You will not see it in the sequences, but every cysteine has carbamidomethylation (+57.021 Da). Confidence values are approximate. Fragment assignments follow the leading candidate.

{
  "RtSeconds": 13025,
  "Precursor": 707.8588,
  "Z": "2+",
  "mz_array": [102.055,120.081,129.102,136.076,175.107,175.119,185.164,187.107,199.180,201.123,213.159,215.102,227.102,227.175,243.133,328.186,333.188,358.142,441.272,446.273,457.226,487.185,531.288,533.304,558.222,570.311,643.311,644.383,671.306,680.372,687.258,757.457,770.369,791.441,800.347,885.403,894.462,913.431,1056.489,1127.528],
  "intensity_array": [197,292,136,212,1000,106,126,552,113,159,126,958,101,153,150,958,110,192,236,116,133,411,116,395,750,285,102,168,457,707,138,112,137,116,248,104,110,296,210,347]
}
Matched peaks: y2 = 175.107, b2 = 215.102, b3 = 328.186, internal PEMEA = 558.222, a2 = 187.107, internal PEMEAI = 671.306, internal EPEM = 487.185, b10 = 1127.528, b5 = 570.311, b4 = 441.272, b9 = 1056.489, immonium E = 102.055, internal PEM = 358.142, internal LL = 227.175, internal LE = 243.133, internal VL = 213.159, internal VL-28 = 185.164, internal LL-28 = 199.180, internal EP = 227.102
Best hit: DVLLEPEMEAIVG
How sure: secure, 99%
Alternative assignments: none in contention
Modifications: none | Calculated monoisotopic mass: 1413.7061 Da | Error: -2.2 ppm | Share of listed intensity explained: 65% | Cleavages seen: 7 of 12 | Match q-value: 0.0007 | Measured neutral mass: 1413.703 Da | Order taken from the database: D1-V2, P6-E9, V12-G13

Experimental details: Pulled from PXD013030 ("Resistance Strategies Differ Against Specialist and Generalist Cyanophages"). The sample: organism: Synechococcus; treatment: uninfected. Proteins were digested with trypsin. Instrument: Q Exactive; fragmentation: HCD.